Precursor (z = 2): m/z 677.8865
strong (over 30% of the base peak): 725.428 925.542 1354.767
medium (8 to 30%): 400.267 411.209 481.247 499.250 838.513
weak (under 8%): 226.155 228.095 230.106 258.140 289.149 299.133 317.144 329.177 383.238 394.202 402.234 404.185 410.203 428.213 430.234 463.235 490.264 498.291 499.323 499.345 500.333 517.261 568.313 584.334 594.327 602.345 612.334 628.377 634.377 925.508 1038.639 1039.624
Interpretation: STGALSLPEVPKR
How sure: almost certain, 99%
Modifications: none
Elemental formula: C59H103N17O19
Calculated monoisotopic mass: 1353.7616 Da
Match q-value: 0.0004
Order not fixed by the main ion series: T2-A4, P11-R13
Matched peaks: y6 = 725.428, y8 = 925.542, precursor = 1354.767, y7 = 838.513, b6-H2O = 499.250, y3 = 400.267, b6 = 517.261, y5 = 628.377, y3-NH3 = 383.238, a5 = 402.234, b5 = 430.234, b7-H2O = 612.334, b4 = 317.144, y9 = 1038.639, b3-H2O = 228.095, a4 = 289.149, b4-H2O = 299.133, y4 = 499.345, y12²⁺ = 634.377, int PK = 226.155

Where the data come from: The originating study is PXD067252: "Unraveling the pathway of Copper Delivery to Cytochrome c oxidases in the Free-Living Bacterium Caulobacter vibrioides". Species sampled: Caulobacter vibrioides NA1000. Conditions of this sample: strain: NA1000; material: whole cells. Digestion of the proteins employed trypsin. Which instrument? timsTOF Pro.